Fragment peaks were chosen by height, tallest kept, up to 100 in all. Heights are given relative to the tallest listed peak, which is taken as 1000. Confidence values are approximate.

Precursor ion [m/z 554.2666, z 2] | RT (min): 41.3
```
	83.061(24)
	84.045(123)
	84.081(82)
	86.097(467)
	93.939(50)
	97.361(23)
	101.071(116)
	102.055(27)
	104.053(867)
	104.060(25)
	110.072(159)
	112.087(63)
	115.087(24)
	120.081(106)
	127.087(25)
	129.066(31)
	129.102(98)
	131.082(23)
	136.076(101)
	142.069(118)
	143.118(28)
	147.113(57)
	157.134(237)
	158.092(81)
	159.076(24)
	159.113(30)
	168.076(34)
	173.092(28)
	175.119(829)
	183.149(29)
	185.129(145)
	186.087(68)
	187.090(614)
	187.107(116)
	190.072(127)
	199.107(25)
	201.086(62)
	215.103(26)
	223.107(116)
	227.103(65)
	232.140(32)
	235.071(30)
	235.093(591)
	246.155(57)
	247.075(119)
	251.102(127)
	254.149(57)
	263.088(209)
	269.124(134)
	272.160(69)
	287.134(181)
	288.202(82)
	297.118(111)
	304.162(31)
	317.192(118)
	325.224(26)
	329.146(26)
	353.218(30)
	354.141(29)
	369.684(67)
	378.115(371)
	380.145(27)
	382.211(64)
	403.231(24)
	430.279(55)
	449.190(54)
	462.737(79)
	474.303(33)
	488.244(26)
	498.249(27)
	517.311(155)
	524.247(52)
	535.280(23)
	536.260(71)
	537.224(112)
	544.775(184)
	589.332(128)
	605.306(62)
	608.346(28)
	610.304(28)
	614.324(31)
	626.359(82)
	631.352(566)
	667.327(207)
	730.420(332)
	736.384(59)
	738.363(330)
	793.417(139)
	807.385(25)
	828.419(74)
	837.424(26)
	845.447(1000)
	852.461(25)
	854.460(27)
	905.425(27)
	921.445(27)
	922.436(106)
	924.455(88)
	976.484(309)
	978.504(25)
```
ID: MMDVNSLAAR
Confidence: 99%
Other possibilities: none
Monoisotopic mass: 1106.5212 Da | Precursor mass error: -2.3 ppm | Matched intensity: 56% | Backbone bonds with an ion: 9 of 9 | From protein: Tol-Pal system protein TolB (tolB, A1AZV4) | Order taken from the database: none
Fragment annotation: 175.119 y1+, 246.155 y2+, 317.192 y3+, 430.279 y4+, 517.311 y5+, 631.352 y6+, 730.420 y7+, 845.447 y8+, 976.484 y9+, 263.088 b2+, 378.115 b3+, 158.092 y1-NH3+, 614.324 y6-NH3+, 828.419 y8-NH3+, 235.093 a2+, 157.134 int. LA-CO, 185.129 int. LA, 187.107 int. DV-CO, 215.103 int. DV, 247.075 int. MD, 254.149 int. SLA-H2O, 272.160 int. SLA, 329.146 int. DVN, 86.097 imm. L/I, 104.053 imm. M, 112.087 imm. R-NH3

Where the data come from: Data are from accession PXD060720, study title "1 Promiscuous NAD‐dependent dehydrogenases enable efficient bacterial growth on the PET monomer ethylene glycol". The sample was sourced from Paracoccus denitrificans SD1. Conditions of this sample: material: cells. The proteins had been digested by trypsin. Precursors were fragmented using HCD; instrument: Orbitrap Exploris 480.